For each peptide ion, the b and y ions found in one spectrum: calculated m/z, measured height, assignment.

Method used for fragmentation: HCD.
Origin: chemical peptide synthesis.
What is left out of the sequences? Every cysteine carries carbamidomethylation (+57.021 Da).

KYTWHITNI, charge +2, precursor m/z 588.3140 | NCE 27
(132.10, 10) (y(1))
(246.14, 81) (y(2))
(292.17, 24) (b(2))
(347.19, 59) (y(3))
(358.68, 21) (b(5)++)
(393.21, 16) (b(3))
(415.22, 24) (b(6)++)
(465.75, 52) (b(7)++)
(522.77, 98) (b(8)++)
(597.34, 56) (y(5))
(716.35, 89) (b(5))
(783.41, 24) (y(6))
(829.44, 100) (b(6))
(884.46, 57) (y(7))
(930.48, 65) (b(7))
(1044.53, 21) (b(8))
(1047.53, 65) (y(8))

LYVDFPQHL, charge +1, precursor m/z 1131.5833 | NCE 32
(269.16, 100) (y(2))
(277.15, 19) (b(2))
(397.22, 7) (y(3))
(491.25, 16) (b(4))
(494.27, 93) (y(4))
(638.32, 8) (b(5))
(641.34, 42) (y(5))
(735.37, 2) (b(6))
(756.37, 10) (y(6))
(855.44, 8) (y(7))
(863.43, 3) (b(7))
(1000.49, 9) (b(8))
(1018.50, 8) (y(8))

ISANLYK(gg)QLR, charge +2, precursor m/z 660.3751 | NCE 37
(175.12, 29) (y(1))
(201.12, 19) (b(2))
(288.20, 13) (y(2))
(386.20, 16) (b(4))
(411.24, 4) (y(5)++)
(416.26, 27) (y(3))
(467.78, 5) (y(6)++)
(499.29, 2) (b(5))
(658.40, 50) (y(4))
(821.46, 100) (y(5))
(934.55, 44) (y(6))
(1032.55, 5) (b(8))
(1048.59, 35) (y(7))
(1119.63, 34) (y(8))
(1206.66, 37) (y(9))

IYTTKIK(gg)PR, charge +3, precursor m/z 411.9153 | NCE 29
(175.12, 3) (y(1))
(272.17, 31) (y(2))
(277.15, 7) (b(2))
(314.20, 1) (y(4)++)
(378.25, 47) (y(5)++)
(428.77, 38) (y(6)++)
(479.30, 76) (y(7)++)
(514.31, 61) (y(3))
(530.31, 1) (b(8)++)
(560.83, 69) (y(8)++)
(607.34, 3) (b(5))
(627.39, 100) (y(4))
(755.49, 41) (y(5))
(856.54, 24) (y(6))
(957.58, 4) (y(7))

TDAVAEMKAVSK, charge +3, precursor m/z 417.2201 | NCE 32
(147.11, 33) (y(1))
(217.08, 100) (b(2))
(234.14, 49) (y(2))
(266.68, 1) (y(5)++)
(288.12, 26) (b(3))
(332.20, 16) (y(6)++)
(333.21, 16) (y(3))
(387.19, 2) (b(4))
(396.72, 8) (y(7)++)
(404.25, 48) (y(4))
(432.24, 83) (y(8)++)
(458.22, 3) (b(5))
(481.77, 33) (y(9)++)
(517.29, 23) (y(10)++)
(532.35, 34) (y(5))
(574.80, 11) (y(11)++)
(663.39, 54) (y(6))
(792.43, 43) (y(7))
(863.47, 97) (y(8))
(962.53, 6) (y(9))

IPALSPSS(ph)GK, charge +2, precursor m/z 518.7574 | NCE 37
(147.11, 97) (y(1))
(204.13, 17) (y(2))
(211.14, 65) (b(2))
(282.18, 100) (b(3))
(462.22, 24) (y(9)++)
(555.22, 52) (y(5))
(642.25, 42) (y(6))
(755.33, 35) (y(7))
(826.37, 34) (y(8))
(923.42, 8) (y(9))

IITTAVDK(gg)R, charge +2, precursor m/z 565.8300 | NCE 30
(175.12, 3) (y(1))
(227.18, 29) (b(2))
(328.22, 6) (b(3))
(351.70, 1) (y(5)++)
(402.22, 4) (y(6)++)
(417.26, 23) (y(2))
(452.75, 8) (y(7)++)
(532.28, 12) (y(3))
(631.35, 24) (y(4))
(702.39, 29) (y(5))
(803.44, 30) (y(6))
(904.48, 100) (y(7))
(1017.57, 5) (y(8))